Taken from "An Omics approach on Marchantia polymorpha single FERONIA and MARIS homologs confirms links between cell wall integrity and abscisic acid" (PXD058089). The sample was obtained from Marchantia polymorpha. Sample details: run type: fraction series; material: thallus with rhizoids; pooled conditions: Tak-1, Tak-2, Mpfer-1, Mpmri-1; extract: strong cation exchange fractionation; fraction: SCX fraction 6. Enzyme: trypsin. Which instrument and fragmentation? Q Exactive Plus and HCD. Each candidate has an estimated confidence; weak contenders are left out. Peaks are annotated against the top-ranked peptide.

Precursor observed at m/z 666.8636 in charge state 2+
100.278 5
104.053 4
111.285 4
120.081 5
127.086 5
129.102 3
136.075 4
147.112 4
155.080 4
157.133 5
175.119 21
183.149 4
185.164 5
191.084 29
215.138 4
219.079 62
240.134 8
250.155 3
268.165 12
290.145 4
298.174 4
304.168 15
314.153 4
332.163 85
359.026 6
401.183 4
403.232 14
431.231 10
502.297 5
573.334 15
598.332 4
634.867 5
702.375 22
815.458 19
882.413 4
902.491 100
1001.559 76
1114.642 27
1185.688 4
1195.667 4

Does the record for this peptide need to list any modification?
Reportable modification: yes; oxidation on M1.

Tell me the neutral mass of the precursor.
It is 1331.713 Da, since (m/z − 1.00728) × 2 gives that value.

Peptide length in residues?
It contains 12 residues.

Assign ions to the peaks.
175.119: y1 +R
290.145: y2 +D
403.232: y3 +I
502.297: y4 +V
573.334: y5 +A
702.375: y6 +E
815.458: y7 +L
902.491: y8 +S
1001.559: y9 +V
1114.642: y10 +L
1185.688: y11 +A
219.079: b2 +M[+15.9949]A
332.163: b3 +L
431.231: b4 +V
155.080: b2-CH4SO
268.165: b3-CH4SO
314.153: b3-H2O
191.084: a2
304.168: a3
634.867: precursor-CH4SO++
104.053: imm(M)

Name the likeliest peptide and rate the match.
* M[+15.9949]ALVSLEAVIDR, probability 0.95
* MSLVSLEAVIDR, probability 0.05
The evidence is split between these peptides.

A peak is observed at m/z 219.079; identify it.
m/z 219.079 is due to b2, that is, the first 2 residues (MA), charge 1+.

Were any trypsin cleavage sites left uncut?
Missed cleavages: none.

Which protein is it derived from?
Uncharacterized protein (Mp_4g07930, A0AAF6B7L0), residues 809 to 820; the same sequence is also encoded elsewhere (other genes: 5).

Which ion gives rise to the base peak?
The peak at m/z 902.491 is y8: the last 8 residues (SLEAVIDR), charge 1+.